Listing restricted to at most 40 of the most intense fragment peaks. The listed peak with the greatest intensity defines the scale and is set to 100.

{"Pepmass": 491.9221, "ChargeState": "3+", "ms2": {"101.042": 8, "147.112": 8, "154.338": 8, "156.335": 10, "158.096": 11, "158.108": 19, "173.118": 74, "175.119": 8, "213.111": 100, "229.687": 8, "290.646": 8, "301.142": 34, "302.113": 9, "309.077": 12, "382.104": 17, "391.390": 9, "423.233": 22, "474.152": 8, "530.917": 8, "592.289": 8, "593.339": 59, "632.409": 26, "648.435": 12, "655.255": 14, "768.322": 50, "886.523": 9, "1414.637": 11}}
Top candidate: C[+57.0215]IHEDLLGLTFR
How sure: probable, 90%
PTMs: carbamidomethylation on C1
Calculated mass: 1472.7446 Da
Matched intensity: 27%
Cleavages seen: 5 of 11
Neutral mass: 1472.744 Da
Identified fragments: 593.34 y5; 768.32 b6; 423.23 y3; 655.26 b5; 175.12 y1

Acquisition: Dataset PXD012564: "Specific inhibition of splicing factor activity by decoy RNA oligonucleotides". Material from Homo sapiens was analysed. Experimental condition: strain: HEK293; material: nuclear extract; extract: biotinylated RNA oligonucleotide pull-down. Proteins were proteolysed with trypsin. Instrument: Q Exactive. Where isotope peaks gave a fragment's charge, it was converted to its singly charged m/z.